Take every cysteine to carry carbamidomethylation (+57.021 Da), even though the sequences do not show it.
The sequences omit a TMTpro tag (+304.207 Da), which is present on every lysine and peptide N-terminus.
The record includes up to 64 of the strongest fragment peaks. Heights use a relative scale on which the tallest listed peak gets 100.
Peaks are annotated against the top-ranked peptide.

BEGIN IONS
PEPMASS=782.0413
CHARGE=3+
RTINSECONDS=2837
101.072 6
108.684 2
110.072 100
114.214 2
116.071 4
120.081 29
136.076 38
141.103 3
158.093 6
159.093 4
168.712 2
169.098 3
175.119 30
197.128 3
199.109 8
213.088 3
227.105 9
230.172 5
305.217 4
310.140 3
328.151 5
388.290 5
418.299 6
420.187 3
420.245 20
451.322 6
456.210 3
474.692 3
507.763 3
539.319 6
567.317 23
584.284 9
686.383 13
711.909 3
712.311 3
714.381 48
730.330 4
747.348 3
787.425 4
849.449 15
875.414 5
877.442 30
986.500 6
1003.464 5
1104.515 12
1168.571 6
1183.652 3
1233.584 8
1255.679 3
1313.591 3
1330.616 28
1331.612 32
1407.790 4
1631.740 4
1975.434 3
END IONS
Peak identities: {"110.072": "imm(H)", "714.381": "b3", "136.076": "imm(Y)", "1331.612": "y10 M+1", "877.442": "b4", "175.119": "y1", "120.081": "imm(F)", "1330.616": "y10", "567.317": "b2", "420.245": "b1", "849.449": "a4", "686.383": "a3", "1104.515": "y8", "227.105": "int PE", "584.284": "y4", "199.109": "int PE-CO", "539.319": "a2", "158.093": "y1-NH3", "101.072": "imm(Q)", "875.414": "y6", "328.151": "int PET", "1003.464": "y7", "305.217": "whole tag", "730.330": "y5-NH3", "456.210": "int PETQ", "747.348": "y5", "507.763": "b5 2+", "1313.591": "y10-NH3", "310.140": "int PET-H2O", "420.187": "y3-NH3"}
Matches:
1. DFFYHPETQQYFFDR | almost certain
Mods: only the fixed ones
Chemical formula: C106[13C]7H147N23[15N]2O30
Precursor error: +4.2 ppm
Matched intensity: 84%
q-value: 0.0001
Protein: A-type voltage-gated potassium channel KCND2 (Kcnd2, Q9Z0V2)
Taxon: Mus musculus
Observed mass: 2343.102 Da
Residues the ladder does not order: P6-E7, F12-D14

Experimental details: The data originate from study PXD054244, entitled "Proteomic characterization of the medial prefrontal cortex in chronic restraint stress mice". The sample is from Mus musculus. Conditions of this sample: material: medial prefrontal cortex. Protease for the digest: trypsin. Data acquired on Orbitrap Fusion Lumos.